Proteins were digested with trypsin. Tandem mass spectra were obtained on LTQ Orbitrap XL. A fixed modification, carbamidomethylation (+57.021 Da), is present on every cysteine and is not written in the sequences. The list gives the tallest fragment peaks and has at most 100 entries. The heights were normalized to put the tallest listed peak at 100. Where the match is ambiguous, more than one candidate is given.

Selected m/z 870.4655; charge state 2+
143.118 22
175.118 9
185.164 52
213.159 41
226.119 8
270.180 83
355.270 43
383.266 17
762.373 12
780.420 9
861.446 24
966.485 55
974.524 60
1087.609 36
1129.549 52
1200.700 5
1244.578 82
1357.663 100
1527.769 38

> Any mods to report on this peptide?
No.

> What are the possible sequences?
LVGILDYGELYETVR
Confidence: confident
Alternatives: none

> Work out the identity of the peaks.
1357.663 y11+, 270.180 b3+, 1244.578 y10+, 966.485 y8+, 1129.549 y9+, 185.164 a2+, 355.270 a4+, 213.159 b2+, 1527.769 y13+, 861.446 parent-H2O++, 383.266 b4+, 780.420 y6+, 175.118 y1+

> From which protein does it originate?
DUF4276 family protein (PP_0639, Q88Q59), residues 198 to 212.

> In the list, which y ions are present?
y1, y6, y8, y9, y10, y11 and y13.